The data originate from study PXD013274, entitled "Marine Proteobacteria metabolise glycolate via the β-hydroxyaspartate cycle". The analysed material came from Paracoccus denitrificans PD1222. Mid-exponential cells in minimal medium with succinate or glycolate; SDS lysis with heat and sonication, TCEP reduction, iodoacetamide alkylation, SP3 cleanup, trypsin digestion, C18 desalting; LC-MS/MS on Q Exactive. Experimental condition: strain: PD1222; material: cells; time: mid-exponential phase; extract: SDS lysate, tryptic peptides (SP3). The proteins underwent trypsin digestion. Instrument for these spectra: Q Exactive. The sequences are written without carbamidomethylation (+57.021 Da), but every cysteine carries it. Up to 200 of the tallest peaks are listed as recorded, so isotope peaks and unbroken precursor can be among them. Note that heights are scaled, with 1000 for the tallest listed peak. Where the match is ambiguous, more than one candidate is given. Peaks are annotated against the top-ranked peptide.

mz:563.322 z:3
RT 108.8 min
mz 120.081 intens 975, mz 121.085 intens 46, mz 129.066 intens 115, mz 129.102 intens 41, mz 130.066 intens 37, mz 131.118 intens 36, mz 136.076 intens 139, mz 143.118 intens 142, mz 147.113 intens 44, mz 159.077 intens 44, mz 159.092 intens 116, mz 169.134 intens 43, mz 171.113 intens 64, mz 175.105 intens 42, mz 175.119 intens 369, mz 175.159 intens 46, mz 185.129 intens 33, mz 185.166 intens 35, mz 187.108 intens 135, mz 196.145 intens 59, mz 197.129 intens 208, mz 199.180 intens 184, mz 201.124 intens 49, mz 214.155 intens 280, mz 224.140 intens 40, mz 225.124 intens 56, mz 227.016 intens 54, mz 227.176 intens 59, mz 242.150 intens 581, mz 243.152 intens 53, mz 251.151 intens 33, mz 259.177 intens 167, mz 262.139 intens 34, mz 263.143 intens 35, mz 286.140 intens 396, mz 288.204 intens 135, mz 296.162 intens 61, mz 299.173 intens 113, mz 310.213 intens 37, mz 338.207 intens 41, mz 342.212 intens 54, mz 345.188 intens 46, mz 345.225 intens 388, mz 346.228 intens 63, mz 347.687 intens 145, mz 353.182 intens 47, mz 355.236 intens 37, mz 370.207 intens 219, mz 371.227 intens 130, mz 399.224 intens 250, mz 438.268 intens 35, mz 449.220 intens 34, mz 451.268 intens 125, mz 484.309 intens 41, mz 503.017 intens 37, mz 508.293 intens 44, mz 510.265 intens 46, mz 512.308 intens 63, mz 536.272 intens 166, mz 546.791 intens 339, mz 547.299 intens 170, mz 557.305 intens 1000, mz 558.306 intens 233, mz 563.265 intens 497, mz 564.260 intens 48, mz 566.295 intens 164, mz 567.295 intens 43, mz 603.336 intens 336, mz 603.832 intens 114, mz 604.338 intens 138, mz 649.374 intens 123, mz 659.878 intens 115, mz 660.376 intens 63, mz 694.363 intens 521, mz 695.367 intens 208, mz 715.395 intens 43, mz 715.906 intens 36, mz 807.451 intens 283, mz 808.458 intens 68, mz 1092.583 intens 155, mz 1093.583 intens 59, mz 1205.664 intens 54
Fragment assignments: 175.119 (y1); 288.204 (y2); 345.225 (y3); 557.305 (y5); 694.363 (y6); 347.687 (y6^2); 807.451 (y7); 1092.583 (y10); 546.791 (y10^2); 1205.664 (y11); 603.336 (y11^2); 659.878 (y12^2); 129.066 (b2); 242.150 (b3); 370.207 (b4); 715.395 (y13-NH3^2); 224.140 (b3-H2O); 353.182 (b4-NH3); 214.155 (a3); 342.212 (a4); 143.118 (internal GL-CO); 171.113 (internal GL); 199.180 (internal IL-CO); 227.176 (internal IL); 251.151 (internal LH); 286.140 (internal LGD); 299.173 (internal GLQ); 355.236 (internal LQI); 399.224 (internal ILGD); 243.152 (b3 isotope); 346.228 (y3 isotope); 558.306 (y5 isotope); 660.376 (y12^2 isotope); 695.367 (y6 isotope); 808.458 (y7 isotope); 1093.583 (y10 isotope)
Best hit: AGLQILGDILHPDGIR - 99%
Mods: none; Intensity explained: 61%; Backbone bonds with an ion: 11 of 15; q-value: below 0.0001; Precursor neutral mass: 1686.944 Da